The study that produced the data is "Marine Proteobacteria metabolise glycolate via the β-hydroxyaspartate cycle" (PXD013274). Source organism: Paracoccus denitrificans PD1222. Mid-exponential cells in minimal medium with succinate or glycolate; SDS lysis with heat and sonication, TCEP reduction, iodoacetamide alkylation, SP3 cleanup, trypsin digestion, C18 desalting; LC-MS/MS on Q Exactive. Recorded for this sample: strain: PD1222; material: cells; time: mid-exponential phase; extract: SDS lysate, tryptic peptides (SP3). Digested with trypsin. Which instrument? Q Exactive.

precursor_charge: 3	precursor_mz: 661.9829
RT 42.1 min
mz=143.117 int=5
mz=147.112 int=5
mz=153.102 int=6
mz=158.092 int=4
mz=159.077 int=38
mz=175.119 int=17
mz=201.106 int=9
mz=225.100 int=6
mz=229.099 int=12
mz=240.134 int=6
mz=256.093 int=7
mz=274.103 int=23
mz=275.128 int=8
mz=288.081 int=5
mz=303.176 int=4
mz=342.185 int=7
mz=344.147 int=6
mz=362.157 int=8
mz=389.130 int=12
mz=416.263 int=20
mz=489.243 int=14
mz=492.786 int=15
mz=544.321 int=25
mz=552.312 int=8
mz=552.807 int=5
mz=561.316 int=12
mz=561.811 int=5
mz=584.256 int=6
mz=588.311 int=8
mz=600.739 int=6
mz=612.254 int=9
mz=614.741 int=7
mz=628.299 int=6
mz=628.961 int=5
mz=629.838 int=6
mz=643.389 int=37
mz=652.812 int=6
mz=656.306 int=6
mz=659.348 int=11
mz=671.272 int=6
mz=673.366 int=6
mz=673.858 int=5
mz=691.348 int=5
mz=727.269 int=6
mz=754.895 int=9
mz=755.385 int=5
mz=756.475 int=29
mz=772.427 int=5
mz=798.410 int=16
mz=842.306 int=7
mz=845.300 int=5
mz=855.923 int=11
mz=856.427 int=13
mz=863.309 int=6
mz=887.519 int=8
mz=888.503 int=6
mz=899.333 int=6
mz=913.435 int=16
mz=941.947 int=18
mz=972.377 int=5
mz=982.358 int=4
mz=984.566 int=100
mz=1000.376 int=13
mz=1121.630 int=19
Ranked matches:
1) TGDDSYSHHPMIVQGLAR: 99%
Modified residues: none
Chemical formula: C84H130N26O28S
Calculated monoisotopic mass: 1982.9269 Da
Precursor error: +0.0 ppm
Bond coverage: 14 of 17
Protein: Glutathionylspermidine synthase (Pden_1247, A1B1F8)
Protein positions: 344-361
Order taken from the database: S7-H8, G15-A17
Peaks accounted for: 175.12 is y1 | 416.26 is y4 | 544.32 is y5 | 643.39 is y6 | 756.48 is y7 | 887.52 is y8 | 984.57 is y9 | 492.79 is y9^2 | 1121.63 is y10 | 561.32 is y10^2 | 673.37 is y12^2 | 754.90 is y13^2 | 798.41 is y14^2 | 855.92 is y15^2 | 913.44 is y16^2 | 941.95 is y17^2 | 628.30 is y17^3 | 159.08 is b2 | 274.10 is b3 | 389.13 is b4 | 863.31 is b8 | 1000.38 is b9 | 614.74 is b11^2 | 158.09 is y1-17 | 552.81 is y10-17^2 | 256.09 is b3-18 | 845.30 is b8-18 | 982.36 is b9-18 | 972.38 is a9 | 656.31 is precursor-17^3 | 201.11 is PM-28 internal | 225.10 is SH internal | 229.10 is PM internal | 275.13 is HH internal | 288.08 is GDD internal | 342.19 is PMI internal | 344.15 is SHH-18 internal | 362.16 is SHH internal | 856.43 is y15^2 isotope